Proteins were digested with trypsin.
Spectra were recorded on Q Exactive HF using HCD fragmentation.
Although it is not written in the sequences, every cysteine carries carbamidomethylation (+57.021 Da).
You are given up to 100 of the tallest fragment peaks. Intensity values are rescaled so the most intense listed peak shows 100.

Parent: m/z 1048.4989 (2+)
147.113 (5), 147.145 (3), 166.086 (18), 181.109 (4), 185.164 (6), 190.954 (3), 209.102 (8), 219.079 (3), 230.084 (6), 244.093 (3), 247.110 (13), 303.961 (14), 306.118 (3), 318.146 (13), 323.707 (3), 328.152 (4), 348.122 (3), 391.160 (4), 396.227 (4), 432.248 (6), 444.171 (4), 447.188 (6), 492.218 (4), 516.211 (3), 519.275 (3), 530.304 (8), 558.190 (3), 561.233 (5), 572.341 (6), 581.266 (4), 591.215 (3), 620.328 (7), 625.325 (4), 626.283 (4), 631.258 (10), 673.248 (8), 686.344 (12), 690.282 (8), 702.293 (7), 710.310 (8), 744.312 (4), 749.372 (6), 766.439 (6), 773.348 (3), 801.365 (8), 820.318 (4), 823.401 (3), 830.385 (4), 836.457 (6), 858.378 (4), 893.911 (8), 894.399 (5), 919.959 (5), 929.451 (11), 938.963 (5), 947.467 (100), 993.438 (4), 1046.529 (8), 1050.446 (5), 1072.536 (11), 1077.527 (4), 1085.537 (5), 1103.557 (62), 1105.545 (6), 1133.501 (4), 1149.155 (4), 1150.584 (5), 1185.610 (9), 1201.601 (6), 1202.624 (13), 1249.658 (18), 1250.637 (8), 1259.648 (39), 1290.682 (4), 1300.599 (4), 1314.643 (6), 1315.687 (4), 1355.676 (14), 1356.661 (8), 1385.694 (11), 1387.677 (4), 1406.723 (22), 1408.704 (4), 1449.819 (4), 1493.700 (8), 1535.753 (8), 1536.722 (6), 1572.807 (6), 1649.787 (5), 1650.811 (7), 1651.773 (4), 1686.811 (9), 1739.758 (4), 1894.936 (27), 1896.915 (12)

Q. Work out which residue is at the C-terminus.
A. The residue is lysine (K).

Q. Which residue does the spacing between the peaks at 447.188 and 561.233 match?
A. The step is 114.045; asparagine (N) has residue mass 114.043 and matches it.

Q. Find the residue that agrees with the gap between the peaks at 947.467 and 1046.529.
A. Peak-to-peak difference 99.062; matches valine (V), residue mass 99.068.

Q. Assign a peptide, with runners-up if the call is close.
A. VM[+15.9949]AENEFGVGVPTETSDAVK
P(correct): 0.99

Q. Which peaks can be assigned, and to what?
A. {"147.113": "y1", "219.079": "internal M[+15.9949]A", "244.093": "internal EN", "247.110": "b2", "318.146": "b3", "328.152": "internal PTE", "348.122": "internal M[+15.9949]AE", "391.160": "internal NEF", "432.248": "y4", "444.171": "internal AENE", "447.188": "b4", "519.275": "y5", "561.233": "b5", "620.328": "y6", "631.258": "internal PTETSD", "673.248": "b6-NH3", "690.282": "b6", "749.372": "y7", "773.348": "b7-CH4SO", "820.318": "b7-NH3", "929.451": "y9-H2O", "947.467": "y9", "993.438": "b9", "1046.529": "y10", "1050.446": "b10", "1085.537": "y11-H2O", "1103.557": "y11", "1185.610": "y12-NH3", "1202.624": "y12", "1259.648": "y13", "1406.723": "y14", "1535.753": "y15", "1649.787": "y16"}

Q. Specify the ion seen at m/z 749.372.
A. m/z 749.372 represents y7, namely the last 7 residues (ETSDAVK), charge 1+.

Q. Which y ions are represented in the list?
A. y1, y4, y5, y6, y7, y9, y10, y11, y12, y13, y14, y15 and y16.

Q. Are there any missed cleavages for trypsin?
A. No.